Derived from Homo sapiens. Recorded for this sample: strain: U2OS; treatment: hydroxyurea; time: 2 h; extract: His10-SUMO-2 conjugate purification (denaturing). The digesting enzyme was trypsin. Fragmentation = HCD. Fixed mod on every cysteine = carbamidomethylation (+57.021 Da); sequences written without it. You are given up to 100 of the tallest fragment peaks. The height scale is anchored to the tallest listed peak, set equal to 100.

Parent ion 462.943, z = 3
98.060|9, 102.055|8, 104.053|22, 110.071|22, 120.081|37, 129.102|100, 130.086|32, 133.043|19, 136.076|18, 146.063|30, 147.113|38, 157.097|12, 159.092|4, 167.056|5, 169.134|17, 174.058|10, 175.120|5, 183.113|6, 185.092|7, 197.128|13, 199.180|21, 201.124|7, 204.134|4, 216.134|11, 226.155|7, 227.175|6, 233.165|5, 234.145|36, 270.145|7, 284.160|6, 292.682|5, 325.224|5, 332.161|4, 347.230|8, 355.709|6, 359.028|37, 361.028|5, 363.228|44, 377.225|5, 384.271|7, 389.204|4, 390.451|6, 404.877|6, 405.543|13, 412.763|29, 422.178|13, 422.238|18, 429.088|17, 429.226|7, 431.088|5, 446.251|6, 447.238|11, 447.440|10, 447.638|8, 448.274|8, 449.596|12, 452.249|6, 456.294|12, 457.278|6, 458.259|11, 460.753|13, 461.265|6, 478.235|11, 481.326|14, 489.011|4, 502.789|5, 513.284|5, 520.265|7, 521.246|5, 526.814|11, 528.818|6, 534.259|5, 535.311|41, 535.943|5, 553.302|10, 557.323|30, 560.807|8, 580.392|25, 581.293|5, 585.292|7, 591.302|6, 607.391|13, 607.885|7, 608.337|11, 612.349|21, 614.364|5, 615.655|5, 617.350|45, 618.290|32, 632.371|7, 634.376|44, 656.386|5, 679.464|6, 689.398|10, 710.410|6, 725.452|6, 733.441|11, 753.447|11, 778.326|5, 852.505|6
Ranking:
* [+42.0106]-MVRKPVVSTISK, probability 0.99
Modified residues: acetylation on the N-terminus; Elemental formula: C61H111N17O17S; Calculated mass: 1385.8065 Da; Matched intensity: 42%; From protein: Cystine/glutamate transporter (SLC7A11, Q9UPY5); Residues: 1-12; Order not shown by the fragments: V2-R3
Interpreted peaks: immonium M (104.053), y1-H2O (129.102), y1-NH3 (130.086), a1 (146.063), y1 (147.113), b1 (174.058), y2-H2O (216.134), y2 (234.145), int(KPV) (325.224), y3 (347.230), b6++ (377.225), int(VRK) (384.271), int(STIS) (389.204), b3 (429.226), y4 (448.274), b8-H2O++ (461.265), int(VRKP) (481.326), y5 (535.311), b4 (557.323), y11++ (607.391), b11-NH3++ (612.349), y6-NH3 (617.350), y6 (634.376), a6 (725.452), y7 (733.441), b6 (753.447), b7 (852.505)